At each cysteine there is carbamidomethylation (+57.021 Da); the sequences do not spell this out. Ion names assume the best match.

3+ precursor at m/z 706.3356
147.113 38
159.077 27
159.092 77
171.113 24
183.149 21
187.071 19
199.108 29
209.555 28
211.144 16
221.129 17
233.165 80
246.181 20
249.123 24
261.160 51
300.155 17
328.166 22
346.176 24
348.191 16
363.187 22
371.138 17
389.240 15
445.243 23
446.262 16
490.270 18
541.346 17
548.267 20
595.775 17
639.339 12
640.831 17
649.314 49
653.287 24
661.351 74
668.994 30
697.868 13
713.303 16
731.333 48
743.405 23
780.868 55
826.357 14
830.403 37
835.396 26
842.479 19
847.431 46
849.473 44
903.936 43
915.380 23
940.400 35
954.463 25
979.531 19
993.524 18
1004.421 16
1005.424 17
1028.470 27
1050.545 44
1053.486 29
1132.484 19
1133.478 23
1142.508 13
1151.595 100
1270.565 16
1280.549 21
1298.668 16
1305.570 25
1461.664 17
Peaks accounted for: 147.113 y1; 246.181 y2; 446.262 y4; 661.351 y6; 847.431 y7; 187.071 b2; 300.155 b3; 915.380 b8; 1028.470 b9; 1142.508 b10; 1270.565 b11; 830.403 y7-NH3; 159.077 a2; 159.092 imm. W
Assignment: DAIFDHSELNQWSQAEVK 99%
Modifications: none; Molecular formula: C93H137N25O32; Calculated monoisotopic mass: 2115.9861 Da; Error: -0.6 ppm; Bonds covered: 10 of 17; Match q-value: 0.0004; Source protein: CRISPR type III-associated protein domain-containing protein (sll7087, Q6ZEB1); Species: Synechocystis sp.; Order not shown by the fragments: D1-A2, F4-E8, S13-Q14, A15-E16

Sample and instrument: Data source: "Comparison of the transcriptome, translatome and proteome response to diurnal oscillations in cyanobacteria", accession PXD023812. organism=Synechocystis sp. PCC 6803 substr. GT-I. The study asks why oscillating transcription under day-night cycles does not translate into oscillating protein levels in cyanobacteria. Synechocystis sp. PCC 6803 was grown in a turbidostat photobioreactor under an artificial sinusoidal day-night light regime and sampled at five diurnal time points in duplicate. The runs are the shotgun proteomics layer of a transcriptome, translatome and proteome comparison. Recorded for this sample: strain: PCC 6803 substrain GT-I; material: cells; medium: BG-11; setting: turbidostat photobioreactor, artificial day-night light regime, 7% CO2. The proteins underwent trypsin digestion. The fragmentation method was HCD, and the measurements were made on Q Exactive HF.